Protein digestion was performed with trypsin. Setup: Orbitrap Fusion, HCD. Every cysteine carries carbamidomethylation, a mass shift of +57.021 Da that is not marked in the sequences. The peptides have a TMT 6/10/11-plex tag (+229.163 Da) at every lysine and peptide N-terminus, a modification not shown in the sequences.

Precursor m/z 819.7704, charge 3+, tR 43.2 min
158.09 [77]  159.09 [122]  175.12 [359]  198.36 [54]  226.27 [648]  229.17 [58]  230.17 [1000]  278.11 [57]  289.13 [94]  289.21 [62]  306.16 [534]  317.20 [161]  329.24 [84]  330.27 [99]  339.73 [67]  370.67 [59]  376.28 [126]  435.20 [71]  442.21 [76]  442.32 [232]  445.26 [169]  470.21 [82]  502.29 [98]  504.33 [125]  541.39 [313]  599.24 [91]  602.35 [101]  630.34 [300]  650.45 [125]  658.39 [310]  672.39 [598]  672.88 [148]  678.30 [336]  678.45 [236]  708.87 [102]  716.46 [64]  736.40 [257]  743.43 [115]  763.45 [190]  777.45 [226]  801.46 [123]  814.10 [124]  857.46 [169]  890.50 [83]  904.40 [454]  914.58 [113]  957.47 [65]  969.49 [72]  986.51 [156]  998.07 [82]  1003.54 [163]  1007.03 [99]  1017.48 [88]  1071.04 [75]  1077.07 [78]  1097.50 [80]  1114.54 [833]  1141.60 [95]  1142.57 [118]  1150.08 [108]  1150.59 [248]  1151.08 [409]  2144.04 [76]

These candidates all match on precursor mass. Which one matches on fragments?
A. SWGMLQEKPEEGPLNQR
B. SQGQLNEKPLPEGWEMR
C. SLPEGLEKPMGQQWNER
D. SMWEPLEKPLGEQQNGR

Candidate B.

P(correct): 0.99
Peak identities: 158.09 = y1-17 | 159.09 = immonium W | 175.12 = y1 | 230.17 = intact tag | 289.13 = y2-17 | 289.21 = a1 | 306.16 = y2 | 317.20 = b1 | 435.20 = y3 | 445.26 = b2 | 502.29 = b3 | 599.24 = int(PEGWE) | 602.35 = a4 | 630.34 = b4 | 672.39 = b8^2 | 678.30 = y5 | 736.40 = y10^2 | 743.43 = b5 | 777.45 = b10^2 | 814.10 = p-17^3 | 857.46 = b6 | 890.50 = b12^2 | 904.40 = y7 | 969.49 = b7-17 | 986.51 = b7 | 1003.54 = b14-17^2 | 1007.03 = y15^2 | 1017.48 = y8 | 1071.04 = y16^2 | 1097.50 = y9-17 | 1114.54 = y9